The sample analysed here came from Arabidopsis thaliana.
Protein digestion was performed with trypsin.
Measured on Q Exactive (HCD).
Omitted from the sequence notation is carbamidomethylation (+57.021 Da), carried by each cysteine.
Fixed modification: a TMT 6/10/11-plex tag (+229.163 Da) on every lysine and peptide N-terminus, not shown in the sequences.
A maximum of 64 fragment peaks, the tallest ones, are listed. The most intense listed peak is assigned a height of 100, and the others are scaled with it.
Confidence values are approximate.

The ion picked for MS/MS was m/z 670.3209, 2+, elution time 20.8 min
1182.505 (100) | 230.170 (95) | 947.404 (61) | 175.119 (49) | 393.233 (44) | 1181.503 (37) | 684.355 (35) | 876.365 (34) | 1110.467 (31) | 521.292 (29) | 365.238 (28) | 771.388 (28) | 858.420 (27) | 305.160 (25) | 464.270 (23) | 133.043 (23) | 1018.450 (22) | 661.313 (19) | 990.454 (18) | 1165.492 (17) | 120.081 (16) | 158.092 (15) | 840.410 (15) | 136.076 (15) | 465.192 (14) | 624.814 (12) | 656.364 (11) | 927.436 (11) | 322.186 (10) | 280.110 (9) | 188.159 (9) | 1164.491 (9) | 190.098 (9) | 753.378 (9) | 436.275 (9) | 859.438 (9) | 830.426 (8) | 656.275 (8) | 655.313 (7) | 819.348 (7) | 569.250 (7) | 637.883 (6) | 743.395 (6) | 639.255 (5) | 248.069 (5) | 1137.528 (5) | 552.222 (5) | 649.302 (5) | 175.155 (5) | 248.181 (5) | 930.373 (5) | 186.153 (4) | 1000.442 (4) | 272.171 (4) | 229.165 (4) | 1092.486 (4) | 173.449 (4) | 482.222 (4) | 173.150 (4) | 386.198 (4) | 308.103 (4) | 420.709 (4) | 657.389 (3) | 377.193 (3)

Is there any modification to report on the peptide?
No.

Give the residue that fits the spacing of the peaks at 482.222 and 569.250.
The spacing of 87.028 matches serine (S), whose residue mass is 87.032.

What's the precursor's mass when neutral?
1338.627 Da, calculated as (m/z − 1.00728) × 2.

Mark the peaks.
y1 175.12, y2 322.19, y3 482.22, y4 569.25, y6 819.35, y7 876.37, y8 947.40, b1 393.23, b2 464.27, b3 521.29, b4 684.36, b5 771.39, b6 858.42, b7 1018.45, y1-NH3 158.09, y2-NH3 305.16, y3-NH3 465.19, y4-NH3 552.22, y5-NH3 639.26, y8-NH3 930.37, b5-H2O 753.38, b6-H2O 840.41, b7-H2O 1000.44, a1 365.24, a2 436.28, a4 656.36, a5 743.40, a6 830.43, a7 990.45, p-H2O²⁺ 661.31, int(SC) 248.07, imm. F 120.08, imm. C(cam) 133.04, imm. Y 136.08, intact tag 230.17

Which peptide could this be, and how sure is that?
1. YAGYSSCFR (prob. 0.99)

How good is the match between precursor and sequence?
A theoretical m/z of 670.3188 puts the error at +3.2 ppm.

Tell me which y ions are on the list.
y1, y2, y3, y4, y6, y7 and y8.

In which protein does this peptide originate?
Serine--tRNA ligase, cytoplasmic (At5g27470, Q39230), residues 261 to 269 (not unique: other genes encoding it, 1).